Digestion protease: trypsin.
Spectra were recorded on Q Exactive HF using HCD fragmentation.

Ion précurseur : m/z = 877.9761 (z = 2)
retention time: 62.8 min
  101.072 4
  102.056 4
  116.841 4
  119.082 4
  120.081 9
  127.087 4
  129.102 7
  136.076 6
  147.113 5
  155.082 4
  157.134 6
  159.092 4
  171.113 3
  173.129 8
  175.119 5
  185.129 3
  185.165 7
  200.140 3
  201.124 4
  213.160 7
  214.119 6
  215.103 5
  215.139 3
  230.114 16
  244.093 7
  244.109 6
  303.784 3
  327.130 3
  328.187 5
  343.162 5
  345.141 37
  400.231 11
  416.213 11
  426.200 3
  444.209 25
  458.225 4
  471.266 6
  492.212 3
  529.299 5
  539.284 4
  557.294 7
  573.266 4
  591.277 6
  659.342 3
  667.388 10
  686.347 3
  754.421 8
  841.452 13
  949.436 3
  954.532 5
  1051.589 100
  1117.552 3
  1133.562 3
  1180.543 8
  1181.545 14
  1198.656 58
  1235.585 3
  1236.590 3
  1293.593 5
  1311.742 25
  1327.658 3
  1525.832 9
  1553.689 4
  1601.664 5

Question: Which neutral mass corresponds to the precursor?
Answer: 1753.938 Da, which is the difference m/z − 1.00728 multiplied by 2.

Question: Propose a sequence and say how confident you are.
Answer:
* TQDVIFPLSSPVAPAGR (confident)

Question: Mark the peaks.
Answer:
1051.589	y11
1198.656	y12
345.141	b3
444.209	b4
1311.742	y13
230.114	b2
841.452	y9
400.231	y4
416.213	a4
667.388	y7
1525.832	y15
120.081	immonium F
173.129	int(LS-28)
754.421	y8
244.093	int(QD)
185.165	int(VI-28)
213.160	int(VI)
557.294	b5
471.266	y5
954.532	y10
328.187	int(DVI)
175.119	y1
529.299	a5
343.162	int(QDV)
215.103	int(DV)
539.284	b5-18
201.124	int(LS)
101.072	immonium Q
426.200	b4-18
171.113	int(VA)
327.130	b3-18
686.347	b6-18

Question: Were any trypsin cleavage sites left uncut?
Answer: It has none.

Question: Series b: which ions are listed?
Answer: b2, b3, b4 and b5.

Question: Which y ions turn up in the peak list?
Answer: y1, y4, y5, y7, y8, y9, y10, y11, y12, y13 and y15.

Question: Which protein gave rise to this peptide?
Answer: dihydroxy-acid dehydratase (LOC116304635, A0A6P8IVZ7, Actinia tenebrosa), residues 359 to 375.